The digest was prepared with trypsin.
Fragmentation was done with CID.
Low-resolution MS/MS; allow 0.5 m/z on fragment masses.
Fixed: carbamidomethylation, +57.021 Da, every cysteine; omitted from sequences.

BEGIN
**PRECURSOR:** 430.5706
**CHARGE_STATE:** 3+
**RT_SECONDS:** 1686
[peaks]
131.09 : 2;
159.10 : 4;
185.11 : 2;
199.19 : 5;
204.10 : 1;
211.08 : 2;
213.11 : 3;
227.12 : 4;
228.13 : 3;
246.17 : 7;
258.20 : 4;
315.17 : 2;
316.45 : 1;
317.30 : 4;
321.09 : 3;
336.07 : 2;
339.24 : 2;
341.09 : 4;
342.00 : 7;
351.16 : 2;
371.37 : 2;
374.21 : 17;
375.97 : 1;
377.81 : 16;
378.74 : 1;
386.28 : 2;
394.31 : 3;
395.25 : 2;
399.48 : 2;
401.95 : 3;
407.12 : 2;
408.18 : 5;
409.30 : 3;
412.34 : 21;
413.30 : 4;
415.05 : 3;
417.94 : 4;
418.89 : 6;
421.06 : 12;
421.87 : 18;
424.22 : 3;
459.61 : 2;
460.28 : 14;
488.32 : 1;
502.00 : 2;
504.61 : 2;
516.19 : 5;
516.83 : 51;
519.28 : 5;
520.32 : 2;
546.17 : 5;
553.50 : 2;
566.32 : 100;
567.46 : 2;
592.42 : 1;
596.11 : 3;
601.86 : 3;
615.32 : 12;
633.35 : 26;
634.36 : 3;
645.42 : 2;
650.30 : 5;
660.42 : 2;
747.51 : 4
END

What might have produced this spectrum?
SAVINQLHNQR(+10)
Confidence: 0.99

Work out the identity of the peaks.
566.32  y(9)++
516.83  y(8)++
460.28  y(7)++
258.20  b(3)
159.10  b(2)
601.86  y(10)++
131.09  a(2)
185.11  y(1)
371.37  b(4)

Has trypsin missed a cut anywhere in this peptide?
None were missed.